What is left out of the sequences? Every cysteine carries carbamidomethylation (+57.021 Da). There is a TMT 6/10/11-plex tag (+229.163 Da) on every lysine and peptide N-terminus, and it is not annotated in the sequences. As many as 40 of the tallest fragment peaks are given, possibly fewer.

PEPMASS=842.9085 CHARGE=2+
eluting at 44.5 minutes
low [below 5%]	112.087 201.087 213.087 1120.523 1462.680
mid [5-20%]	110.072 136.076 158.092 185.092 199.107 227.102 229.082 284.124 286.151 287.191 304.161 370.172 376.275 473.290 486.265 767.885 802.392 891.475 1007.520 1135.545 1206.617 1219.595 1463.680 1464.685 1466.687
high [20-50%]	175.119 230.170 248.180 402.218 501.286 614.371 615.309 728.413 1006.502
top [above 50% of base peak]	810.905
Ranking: {"GDVLNYDEVM(ox)ER": "99%"}
Mass error: +2.8 ppm | Explained intensity: 70% | Cleavages seen: 10 of 11
Fragment matches: 112.087 immonium R-NH3, 136.076 immonium Y, 158.092 y1-NH3, 175.119 y1, 230.170 cleaved tag, 286.151 y2-H2O, 287.191 b1, 304.161 y2, 402.218 b2, 473.290 a3, 486.265 y4-CH4SO, 501.286 b3, 614.371 b4, 615.309 y5-CH4SO, 728.413 b5, 810.905 p-CH4SO 2+, 891.475 b6, 1006.502 b7, 1120.523 y9-CH4SO, 1135.545 b8, 1219.595 y10-CH4SO

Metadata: Protease: trypsin.